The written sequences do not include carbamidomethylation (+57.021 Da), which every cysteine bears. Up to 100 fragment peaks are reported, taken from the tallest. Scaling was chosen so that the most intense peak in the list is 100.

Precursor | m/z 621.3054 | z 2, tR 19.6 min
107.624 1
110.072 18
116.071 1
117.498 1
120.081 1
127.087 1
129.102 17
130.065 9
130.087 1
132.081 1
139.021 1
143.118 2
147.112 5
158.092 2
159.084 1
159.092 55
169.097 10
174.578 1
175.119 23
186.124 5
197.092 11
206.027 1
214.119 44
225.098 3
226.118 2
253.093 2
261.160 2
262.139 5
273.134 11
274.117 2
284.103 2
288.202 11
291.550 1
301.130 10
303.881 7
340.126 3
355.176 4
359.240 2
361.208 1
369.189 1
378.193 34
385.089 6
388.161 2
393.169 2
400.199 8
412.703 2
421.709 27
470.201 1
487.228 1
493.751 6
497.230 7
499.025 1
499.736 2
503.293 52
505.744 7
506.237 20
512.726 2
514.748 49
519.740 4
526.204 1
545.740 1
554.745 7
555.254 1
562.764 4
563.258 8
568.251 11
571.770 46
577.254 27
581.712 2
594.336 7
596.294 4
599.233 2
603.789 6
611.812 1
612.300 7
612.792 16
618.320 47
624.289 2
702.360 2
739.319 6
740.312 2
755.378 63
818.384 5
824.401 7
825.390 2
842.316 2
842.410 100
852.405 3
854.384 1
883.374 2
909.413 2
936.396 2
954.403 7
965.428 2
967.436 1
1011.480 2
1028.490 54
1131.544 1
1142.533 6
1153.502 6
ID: VNWSHN(+0.98)GSAIR (confidence 0.99)
Elemental formula: C53H80N18O17
Precursor error: +1.1 ppm
Bond coverage: 9 of 10
Organism: Homo sapiens
Observed mass: 1240.596 Da
Residues whose order the peaks leave open: G7-S8
Peak assignments: 175.12 y1, 288.20 y2, 359.24 y3, 503.29 y5, 618.32 y6, 755.38 y7, 378.19 y7^2+, 842.41 y8, 421.71 y8^2+, 1028.49 y9, 514.75 y9^2+, 1142.53 y10, 571.77 y10^2+, 214.12 b2, 400.20 b3, 487.23 b4, 624.29 b5, 739.32 b6, 883.37 b8, 954.40 b9, 158.09 y1-17, 369.19 y7-18^2+, 824.40 y8-18, 825.39 y8-17, 412.70 y8-18^2+, 505.74 y9-18^2+, 506.24 y9-17^2+, 562.76 y10-18^2+, 563.26 y10-17^2+, 197.09 b2-17, 470.20 b4-17, 936.40 b9-18, 186.12 a2, 596.29 a5, 612.30 precursor-18^2+, 612.79 precursor-17^2+, 225.10 int SH, 253.09 int HN(+0.98), 273.13 int NW-28, 274.12 int WS, 301.13 int NW, 340.13 int SHN(+0.98), 388.16 int NWS, 526.20 int WSHN(+0.98), 110.07 imm(H), 159.09 imm(W)

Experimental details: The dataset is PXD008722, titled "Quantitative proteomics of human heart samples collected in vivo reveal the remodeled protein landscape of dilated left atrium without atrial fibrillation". Species sampled: Homo sapiens. Sample conditions: material: right atrium biopsy; clinical group: mitral valve regurgitation; fraction: 7. Proteins were subjected to digestion with trypsin. Instrument: Q Exactive, HCD.